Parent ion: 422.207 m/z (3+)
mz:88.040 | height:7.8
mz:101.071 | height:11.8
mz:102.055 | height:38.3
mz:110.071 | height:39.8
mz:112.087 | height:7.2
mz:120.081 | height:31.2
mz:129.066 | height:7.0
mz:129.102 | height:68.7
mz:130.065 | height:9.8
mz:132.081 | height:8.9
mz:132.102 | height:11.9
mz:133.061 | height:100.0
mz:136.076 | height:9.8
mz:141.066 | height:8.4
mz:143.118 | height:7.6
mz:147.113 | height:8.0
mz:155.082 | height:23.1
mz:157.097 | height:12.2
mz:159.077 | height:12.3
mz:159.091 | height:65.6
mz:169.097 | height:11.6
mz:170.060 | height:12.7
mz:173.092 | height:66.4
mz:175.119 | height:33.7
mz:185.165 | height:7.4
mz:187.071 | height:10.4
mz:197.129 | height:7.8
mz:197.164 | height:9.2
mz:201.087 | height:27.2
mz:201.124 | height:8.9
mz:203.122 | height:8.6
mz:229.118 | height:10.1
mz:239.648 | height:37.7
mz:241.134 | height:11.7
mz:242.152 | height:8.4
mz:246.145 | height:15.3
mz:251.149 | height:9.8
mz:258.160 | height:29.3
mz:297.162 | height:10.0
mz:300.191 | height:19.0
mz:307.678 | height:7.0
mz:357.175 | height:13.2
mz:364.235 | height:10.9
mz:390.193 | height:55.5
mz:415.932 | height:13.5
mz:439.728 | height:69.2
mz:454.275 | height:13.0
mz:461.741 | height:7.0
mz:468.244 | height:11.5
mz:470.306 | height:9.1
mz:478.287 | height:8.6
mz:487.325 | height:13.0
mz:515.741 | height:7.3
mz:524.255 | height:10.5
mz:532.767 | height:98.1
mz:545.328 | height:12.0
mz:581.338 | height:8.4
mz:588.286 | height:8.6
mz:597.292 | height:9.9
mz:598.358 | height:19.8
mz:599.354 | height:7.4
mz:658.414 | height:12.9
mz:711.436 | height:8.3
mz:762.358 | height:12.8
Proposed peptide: AEWVGEDFRR, almost certain, 99%
Mods: none
Calculated monoisotopic mass: 1263.5996 Da
Bonds covered: 7 of 9
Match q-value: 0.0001
Protein match: Aerolysin-like C-terminal domain-containing protein (NEMVEDRAFT_v1g244996, A7SFW2)
Measured neutral mass: 1263.599 Da
Order not fixed by the main ion series: G5-E6, F8-R9
Identified fragments:
mz:88.040 | height:7.8 | label:immonium D
mz:101.071 | height:11.8 | label:none
mz:102.055 | height:38.3 | label:immonium E
mz:110.071 | height:39.8 | label:none
mz:112.087 | height:7.2 | label:immonium R-NH3
mz:120.081 | height:31.2 | label:immonium F
mz:129.066 | height:7.0 | label:none
mz:129.102 | height:68.7 | label:internal-VG-CO
mz:130.065 | height:9.8 | label:none
mz:132.081 | height:8.9 | label:none
mz:132.102 | height:11.9 | label:none
mz:133.061 | height:100.0 | label:none
mz:136.076 | height:9.8 | label:none
mz:141.066 | height:8.4 | label:none
mz:143.118 | height:7.6 | label:none
mz:147.113 | height:8.0 | label:none
mz:155.082 | height:23.1 | label:none
mz:157.097 | height:12.2 | label:internal-VG
mz:159.077 | height:12.3 | label:internal-GE-CO
mz:159.091 | height:65.6 | label:immonium W
mz:169.097 | height:11.6 | label:none
mz:170.060 | height:12.7 | label:none
mz:173.092 | height:66.4 | label:a2
mz:175.119 | height:33.7 | label:y1
mz:185.165 | height:7.4 | label:none
mz:187.071 | height:10.4 | label:internal-GE
mz:197.129 | height:7.8 | label:none
mz:197.164 | height:9.2 | label:none
mz:201.087 | height:27.2 | label:b2
mz:201.124 | height:8.9 | label:none
mz:203.122 | height:8.6 | label:none
mz:229.118 | height:10.1 | label:none
mz:239.648 | height:37.7 | label:y3^2
mz:241.134 | height:11.7 | label:none
mz:242.152 | height:8.4 | label:none
mz:246.145 | height:15.3 | label:none
mz:251.149 | height:9.8 | label:none
mz:258.160 | height:29.3 | label:none
mz:297.162 | height:10.0 | label:y4^2
mz:300.191 | height:19.0 | label:none
mz:307.678 | height:7.0 | label:none
mz:357.175 | height:13.2 | label:none
mz:364.235 | height:10.9 | label:none
mz:390.193 | height:55.5 | label:y6^2
mz:415.932 | height:13.5 | label:none
mz:439.728 | height:69.2 | label:y7^2
mz:454.275 | height:13.0 | label:none
mz:461.741 | height:7.0 | label:none
mz:468.244 | height:11.5 | label:none
mz:470.306 | height:9.1 | label:none
mz:478.287 | height:8.6 | label:y3
mz:487.325 | height:13.0 | label:none
mz:515.741 | height:7.3 | label:none
mz:524.255 | height:10.5 | label:y8-NH3^2
mz:532.767 | height:98.1 | label:y8^2
mz:545.328 | height:12.0 | label:none
mz:581.338 | height:8.4 | label:none
mz:588.286 | height:8.6 | label:y9-H2O^2
mz:597.292 | height:9.9 | label:y9^2
mz:598.358 | height:19.8 | label:none
mz:599.354 | height:7.4 | label:none
mz:658.414 | height:12.9 | label:none
mz:711.436 | height:8.3 | label:none
mz:762.358 | height:12.8 | label:y6-NH3

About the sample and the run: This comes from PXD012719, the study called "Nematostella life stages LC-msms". Derived from Nematostella vectensis. The protease here was trypsin. Precursors were fragmented using HCD; instrument: Q Exactive.